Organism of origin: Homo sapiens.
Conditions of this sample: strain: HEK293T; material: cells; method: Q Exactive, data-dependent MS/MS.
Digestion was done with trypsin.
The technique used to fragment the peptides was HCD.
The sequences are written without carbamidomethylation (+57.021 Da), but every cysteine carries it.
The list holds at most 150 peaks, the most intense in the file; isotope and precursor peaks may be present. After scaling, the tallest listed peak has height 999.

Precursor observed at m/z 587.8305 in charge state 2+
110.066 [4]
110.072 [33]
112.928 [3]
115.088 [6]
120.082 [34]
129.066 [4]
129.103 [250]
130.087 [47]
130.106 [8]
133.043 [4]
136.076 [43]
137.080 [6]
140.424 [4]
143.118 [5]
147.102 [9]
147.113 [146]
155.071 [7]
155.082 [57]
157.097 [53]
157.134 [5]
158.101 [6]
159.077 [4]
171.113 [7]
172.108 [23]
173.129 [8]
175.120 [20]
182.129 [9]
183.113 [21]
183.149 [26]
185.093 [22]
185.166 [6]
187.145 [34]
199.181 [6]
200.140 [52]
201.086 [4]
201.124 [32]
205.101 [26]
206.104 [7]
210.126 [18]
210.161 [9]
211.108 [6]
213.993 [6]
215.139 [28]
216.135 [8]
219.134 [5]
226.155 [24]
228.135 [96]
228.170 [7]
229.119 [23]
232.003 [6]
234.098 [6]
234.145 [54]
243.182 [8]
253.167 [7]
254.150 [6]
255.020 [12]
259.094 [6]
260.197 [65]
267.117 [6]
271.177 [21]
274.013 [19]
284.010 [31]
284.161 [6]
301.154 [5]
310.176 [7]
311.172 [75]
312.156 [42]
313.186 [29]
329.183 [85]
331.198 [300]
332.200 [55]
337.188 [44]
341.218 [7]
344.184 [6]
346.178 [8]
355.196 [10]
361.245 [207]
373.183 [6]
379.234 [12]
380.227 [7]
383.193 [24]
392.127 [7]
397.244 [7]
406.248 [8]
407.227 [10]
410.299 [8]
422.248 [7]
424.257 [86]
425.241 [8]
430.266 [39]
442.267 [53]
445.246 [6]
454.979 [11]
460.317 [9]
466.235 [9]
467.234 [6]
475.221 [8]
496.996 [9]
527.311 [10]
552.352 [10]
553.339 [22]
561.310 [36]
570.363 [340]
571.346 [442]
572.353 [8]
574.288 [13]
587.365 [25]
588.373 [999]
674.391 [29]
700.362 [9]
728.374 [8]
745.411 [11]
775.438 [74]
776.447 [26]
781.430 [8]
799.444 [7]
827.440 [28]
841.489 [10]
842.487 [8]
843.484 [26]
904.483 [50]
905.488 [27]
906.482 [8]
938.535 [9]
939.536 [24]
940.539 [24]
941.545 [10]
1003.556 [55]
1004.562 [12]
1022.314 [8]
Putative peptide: (+43.01)-KVETLMVPSK, probability 99%
Precursor error: +3.1 ppm; Intensity explained: 29%; Bond coverage: 9 of 9; Protein match: Kinectin (KTN1, Q86UP2); Neutral mass: 1173.646 Da; Residues whose order the peaks leave open: none
Annotation:
y1-H2O: 129.103
y1-NH3: 130.087
y1-H2O isotope: 130.106
y1: 147.113
b1: 172.108
y2-H2O: 216.135
y2: 234.145
a2: 243.182
b2-H2O: 253.167
b2-NH3: 254.150
b2: 271.177
internal VPS: 284.161
y3-H2O: 313.186
y6-NH3++: 329.183
y3: 331.198
y3 isotope: 332.200
internal ETL: 344.184
internal TLM: 346.178
b3-NH3: 383.193
y4: 430.266
internal TLMV: 445.246
internal ETLM: 475.221
y5: 561.310
y6: 674.391
y7: 775.438
y7 isotope: 776.447
b7-NH3: 827.440
y8: 904.483
y8 isotope: 905.488
y9: 1003.556
y9 isotope: 1004.562